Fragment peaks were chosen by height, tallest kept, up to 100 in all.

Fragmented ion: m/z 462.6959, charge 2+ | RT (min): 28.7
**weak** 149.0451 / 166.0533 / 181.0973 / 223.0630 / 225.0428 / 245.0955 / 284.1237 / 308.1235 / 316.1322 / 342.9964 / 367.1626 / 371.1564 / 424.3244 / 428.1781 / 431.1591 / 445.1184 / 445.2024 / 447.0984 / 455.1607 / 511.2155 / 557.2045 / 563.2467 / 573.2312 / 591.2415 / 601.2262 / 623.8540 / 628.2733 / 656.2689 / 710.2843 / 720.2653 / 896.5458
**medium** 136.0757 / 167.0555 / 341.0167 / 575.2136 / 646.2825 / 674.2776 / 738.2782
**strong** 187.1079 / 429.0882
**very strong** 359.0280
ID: M[Oxidation]PADSGYPA
Est. probability: 0.99
Elemental formula: C39H57N9O15S; Calculated monoisotopic mass: 923.3695 Da; Mass error: +8.4 ppm; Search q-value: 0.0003; Protein: V-type proton ATPase catalytic subunit A (ATP6V1A, P38606); Organism: Homo sapiens; Precursor neutral mass: 923.377 Da; Residues the ladder does not order: M1-P2, S5-G6, P8-A9
Fragment matches: 187.1079: y2, 674.2776: b7-CH4SO, 575.2136: b6, 136.0757: imm Y, 738.2782: b7, 284.1237: internal-PAD, 710.2843: a7, 557.2045: b6-H2O, 431.1591: b4, 511.2155: b6-CH4SO, 245.0955: b2, 591.2415: y6-H2O, 316.1322: b3, 308.1235: internal-SGY, 720.2653: b7-H2O, 371.1564: internal-PADS, 181.0973: b2-CH4SO, 367.1626: b4-CH4SO, 428.1781: internal-PADSG

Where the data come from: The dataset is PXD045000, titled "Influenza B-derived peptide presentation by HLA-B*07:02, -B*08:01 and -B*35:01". Sample species: Homo sapiens. Sample details: strain: C1R.B*35:01; material: B-lymphoblastoid cells; genotype: transfected with HLA-B*35:01; treatment: uninfected; extract: HLA class I peptides immunopurified with W6/32 antibody; fraction: pool 8. Take into account that no protease digestion was applied to these peptides. The experiment used Q Exactive as its mass spectrometer.